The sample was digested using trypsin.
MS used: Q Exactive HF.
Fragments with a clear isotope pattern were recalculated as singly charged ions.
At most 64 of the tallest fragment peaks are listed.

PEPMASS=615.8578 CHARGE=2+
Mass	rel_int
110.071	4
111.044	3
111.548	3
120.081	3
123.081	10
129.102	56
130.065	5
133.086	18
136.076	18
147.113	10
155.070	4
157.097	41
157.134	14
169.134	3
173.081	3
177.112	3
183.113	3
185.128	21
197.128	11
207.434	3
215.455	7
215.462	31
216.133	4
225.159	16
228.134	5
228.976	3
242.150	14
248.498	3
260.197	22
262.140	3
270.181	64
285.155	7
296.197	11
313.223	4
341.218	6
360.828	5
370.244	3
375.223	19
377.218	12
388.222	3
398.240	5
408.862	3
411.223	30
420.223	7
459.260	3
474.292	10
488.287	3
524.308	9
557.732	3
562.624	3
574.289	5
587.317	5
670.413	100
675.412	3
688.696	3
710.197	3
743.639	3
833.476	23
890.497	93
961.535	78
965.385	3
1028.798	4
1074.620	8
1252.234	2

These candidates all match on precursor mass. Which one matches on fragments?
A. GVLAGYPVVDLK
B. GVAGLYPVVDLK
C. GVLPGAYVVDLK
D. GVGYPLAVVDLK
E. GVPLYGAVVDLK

Answer: A
The matched b and y ions number 13 for A, 11 for B, 8 for C, 7 for D and 7 for E.

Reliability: 0.99
Annotation:
- 147.113: y1
- 260.197: y2
- 375.223: y3
- 474.292: y4
- 670.413: y6
- 833.476: y7
- 890.497: y8
- 961.535: y9
- 1074.620: y10
- 157.097: b2
- 270.181: b3
- 341.218: b4
- 398.240: b5
- 129.102: a2
- 313.223: a4
- 370.244: a5
- 157.134: internal LA-CO
- 169.134: internal PV-CO
- 185.128: internal LA
- 197.128: internal PV
- 242.150: internal LAG
- 296.197: internal PVV
- 411.223: internal PVVD
- 459.260: internal YPVV
- 524.308: internal PVVDL
- 136.076: immonium Y